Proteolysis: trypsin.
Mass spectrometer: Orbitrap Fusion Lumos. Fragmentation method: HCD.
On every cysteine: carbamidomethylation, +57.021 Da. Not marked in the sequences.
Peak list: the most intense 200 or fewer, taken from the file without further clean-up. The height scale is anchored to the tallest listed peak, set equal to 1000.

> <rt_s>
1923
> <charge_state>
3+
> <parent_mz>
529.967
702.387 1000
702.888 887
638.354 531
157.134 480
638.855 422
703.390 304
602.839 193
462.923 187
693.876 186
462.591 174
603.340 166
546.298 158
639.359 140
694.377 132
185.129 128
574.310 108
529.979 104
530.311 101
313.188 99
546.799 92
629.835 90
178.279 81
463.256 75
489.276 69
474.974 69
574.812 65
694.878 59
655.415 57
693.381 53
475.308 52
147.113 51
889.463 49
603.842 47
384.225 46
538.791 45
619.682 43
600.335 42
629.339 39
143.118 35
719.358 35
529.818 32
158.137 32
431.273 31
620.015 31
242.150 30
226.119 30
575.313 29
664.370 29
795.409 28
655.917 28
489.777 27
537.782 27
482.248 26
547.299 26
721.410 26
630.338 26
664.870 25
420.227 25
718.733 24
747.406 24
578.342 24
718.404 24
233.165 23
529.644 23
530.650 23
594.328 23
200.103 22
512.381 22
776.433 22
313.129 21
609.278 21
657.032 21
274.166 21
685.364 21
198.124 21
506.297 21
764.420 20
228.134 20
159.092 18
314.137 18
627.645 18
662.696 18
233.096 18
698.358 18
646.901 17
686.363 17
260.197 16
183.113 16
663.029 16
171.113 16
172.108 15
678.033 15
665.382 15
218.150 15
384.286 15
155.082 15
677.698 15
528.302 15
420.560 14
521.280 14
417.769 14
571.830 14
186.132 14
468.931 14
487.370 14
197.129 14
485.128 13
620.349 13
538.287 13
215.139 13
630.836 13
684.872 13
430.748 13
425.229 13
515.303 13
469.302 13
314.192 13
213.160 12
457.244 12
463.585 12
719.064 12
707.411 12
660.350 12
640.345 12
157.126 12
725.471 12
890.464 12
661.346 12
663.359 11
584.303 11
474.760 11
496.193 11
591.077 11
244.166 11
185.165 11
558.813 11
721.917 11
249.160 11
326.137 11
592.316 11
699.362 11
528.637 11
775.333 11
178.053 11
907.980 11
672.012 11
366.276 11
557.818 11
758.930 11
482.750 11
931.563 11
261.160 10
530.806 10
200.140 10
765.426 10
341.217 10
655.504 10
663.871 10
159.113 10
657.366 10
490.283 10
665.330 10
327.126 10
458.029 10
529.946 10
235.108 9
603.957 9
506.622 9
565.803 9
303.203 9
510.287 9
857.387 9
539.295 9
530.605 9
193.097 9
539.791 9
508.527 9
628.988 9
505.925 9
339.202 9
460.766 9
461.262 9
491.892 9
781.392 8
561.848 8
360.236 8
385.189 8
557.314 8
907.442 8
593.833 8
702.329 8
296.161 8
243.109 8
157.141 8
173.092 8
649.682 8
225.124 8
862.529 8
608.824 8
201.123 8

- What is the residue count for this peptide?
  The peptide has 14 residues.

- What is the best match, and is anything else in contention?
  AIQALNGRWFAGRK, probability 99%

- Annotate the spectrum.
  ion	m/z
y1	147.113
a2	157.134
a2 isotope	158.137
imm(W)	159.092
y3-NH3 2+	172.108
b2	185.129
b2 isotope	186.132
int QA	200.103
int IQ	242.150
b3-NH3	296.161
b3	313.188
b3 isotope	314.192
y3	360.236
b4	384.225
y4	431.273
y7 2+	460.766
y8 2+	489.276
y8 2+ isotope	489.777
y8 2+ 2nd isotope	490.283
y9-NH3 2+	537.782
y9-NH3 2+ isotope	538.287
y9 2+	546.298
y9 2+ isotope	546.799
y9 2+ 2nd isotope	547.299
y5	578.342
b6-NH3	594.328
y10 2+	602.839
y10 2+ isotope	603.340
y10 2+ 2nd isotope	603.842
y11 2+	638.354
y11 2+ isotope	638.855
y11 2+ 2nd isotope	639.359
y12-NH3 2+	693.876
y12-NH3 2+ isotope	694.377
y12-NH3 2+ 2nd isotope	694.878
y12 2+	702.387
y12 2+ isotope	702.888
y12 2+ 2nd isotope	703.390
y13 2+	758.930
y6	764.420
y6 isotope	765.426
Likely also present: GLGLDESGLAK, 2+, precursor 530.29. Ions: b2 171.113, y2 218.150, b3 228.134, b4 341.217, y7 719.358, y9 889.463